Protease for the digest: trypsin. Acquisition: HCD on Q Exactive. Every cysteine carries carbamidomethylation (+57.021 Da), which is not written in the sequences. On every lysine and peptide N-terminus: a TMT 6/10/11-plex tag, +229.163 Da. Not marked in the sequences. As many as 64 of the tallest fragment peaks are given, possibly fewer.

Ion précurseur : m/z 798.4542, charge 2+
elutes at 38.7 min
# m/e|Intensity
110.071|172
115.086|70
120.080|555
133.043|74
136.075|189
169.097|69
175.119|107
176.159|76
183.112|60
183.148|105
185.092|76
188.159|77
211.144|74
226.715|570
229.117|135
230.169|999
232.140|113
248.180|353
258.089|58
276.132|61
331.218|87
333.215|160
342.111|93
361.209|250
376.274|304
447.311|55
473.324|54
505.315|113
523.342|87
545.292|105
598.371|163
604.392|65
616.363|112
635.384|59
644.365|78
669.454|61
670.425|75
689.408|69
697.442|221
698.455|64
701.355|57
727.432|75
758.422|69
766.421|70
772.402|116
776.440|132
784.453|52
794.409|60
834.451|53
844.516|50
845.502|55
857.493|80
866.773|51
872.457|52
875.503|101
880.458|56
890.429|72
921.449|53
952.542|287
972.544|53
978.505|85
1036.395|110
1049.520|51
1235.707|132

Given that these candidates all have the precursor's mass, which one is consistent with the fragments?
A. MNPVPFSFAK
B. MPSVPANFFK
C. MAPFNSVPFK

Option B: MPSVPANFFK. The number of matched b and y ions is 4 for A, 8 for B and 4 for C.

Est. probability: 99%
Interpreted peaks: 230.17 [intact tag]; 120.08 [imm(F)]; 376.27 [y(1)]; 952.54 [y(6)]; 361.21 [b(1)]; 333.22 [a(1)]; 1235.71 [y(9)]; 616.36 [a(4)]; 545.29 [b(3)]; 523.34 [y(2)]; 644.37 [b(4)]; 784.45 [y(4)]